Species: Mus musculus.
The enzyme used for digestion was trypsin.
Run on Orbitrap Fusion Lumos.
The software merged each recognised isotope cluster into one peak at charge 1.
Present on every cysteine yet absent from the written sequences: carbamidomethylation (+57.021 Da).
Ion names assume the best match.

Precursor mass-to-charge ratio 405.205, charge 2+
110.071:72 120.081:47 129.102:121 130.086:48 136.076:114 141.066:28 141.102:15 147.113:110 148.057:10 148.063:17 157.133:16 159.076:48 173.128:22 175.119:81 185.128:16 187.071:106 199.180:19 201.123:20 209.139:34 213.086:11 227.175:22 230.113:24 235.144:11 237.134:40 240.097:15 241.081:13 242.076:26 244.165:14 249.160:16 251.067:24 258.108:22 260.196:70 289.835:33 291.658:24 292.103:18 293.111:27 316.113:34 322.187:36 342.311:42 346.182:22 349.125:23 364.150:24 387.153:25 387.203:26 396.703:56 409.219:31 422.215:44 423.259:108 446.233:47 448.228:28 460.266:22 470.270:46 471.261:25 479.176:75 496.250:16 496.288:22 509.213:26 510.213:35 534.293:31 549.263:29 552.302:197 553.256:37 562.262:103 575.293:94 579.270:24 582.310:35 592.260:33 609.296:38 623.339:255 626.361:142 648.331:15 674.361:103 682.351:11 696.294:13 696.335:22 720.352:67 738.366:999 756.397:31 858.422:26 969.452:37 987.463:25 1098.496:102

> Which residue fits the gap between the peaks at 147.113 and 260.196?
Peak-to-peak difference 113.083; matches leucine or isoleucine (L/I), residue mass 113.084.

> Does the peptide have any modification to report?
Yes. What should be reported: deamidation on N2.

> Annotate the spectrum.
129.102 is y1-H2O, 130.086 is y1-NH3, 136.076 is Y immonium, 147.113 is y1, 159.076 is a2, 187.071 is b2, 230.113 is a3, 240.097 is b3-H2O, 241.081 is b3-NH3, 258.108 is b3, 260.196 is y2, 293.111 is internal EY, 316.113 is internal N(+0.98)AE, 364.150 is internal AEY, 387.153 is b4, 423.259 is y3, 479.176 is internal N(+0.98)AEY, 534.293 is y4-H2O, 552.302 is y4, 623.339 is y5, 720.352 is y6-H2O, 738.366 is y6

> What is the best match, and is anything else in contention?
AN(+0.98)AEYIK [99%]

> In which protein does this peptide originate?
Acetyl-CoA carboxylase 1 (Acaca, Q5SWU9), residues 163 to 169 (shared; other genes: 2).

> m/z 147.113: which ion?
For m/z 147.113, the assignment is y1: the last residue (K), charge 1+.

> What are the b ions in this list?
b2, b3 and b4.

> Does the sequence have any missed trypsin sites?
Missed sites: 0.